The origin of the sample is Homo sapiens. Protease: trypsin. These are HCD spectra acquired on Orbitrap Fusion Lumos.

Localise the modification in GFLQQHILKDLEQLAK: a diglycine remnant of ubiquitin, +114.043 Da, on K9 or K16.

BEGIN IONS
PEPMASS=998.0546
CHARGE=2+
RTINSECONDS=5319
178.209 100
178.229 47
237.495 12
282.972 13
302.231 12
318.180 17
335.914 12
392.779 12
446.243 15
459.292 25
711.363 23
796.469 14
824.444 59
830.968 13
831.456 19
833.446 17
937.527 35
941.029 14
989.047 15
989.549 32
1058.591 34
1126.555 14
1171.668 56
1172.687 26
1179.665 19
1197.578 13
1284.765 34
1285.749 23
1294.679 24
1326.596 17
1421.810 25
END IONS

Judged by y4 at 459.292, b9 at 1179.665 and b10 at 1294.679, the fit is to K9 and not to K16. Modified at K9: GFLQQHILK[GG]DLEQLAK.

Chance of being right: 99%
Assigned peaks: [(318.180, "b3"), (446.243, "b4"), (459.292, "y4"), (711.363, "b6"), (824.444, "b7"), (830.968, "y13-NH3²⁺"), (937.527, "b8"), (989.047, "precursor-H2O²⁺"), (989.549, "precursor-NH3²⁺"), (1058.591, "y8"), (1171.668, "y9"), (1179.665, "b9"), (1284.765, "y10"), (1294.679, "b10"), (1421.810, "y11")]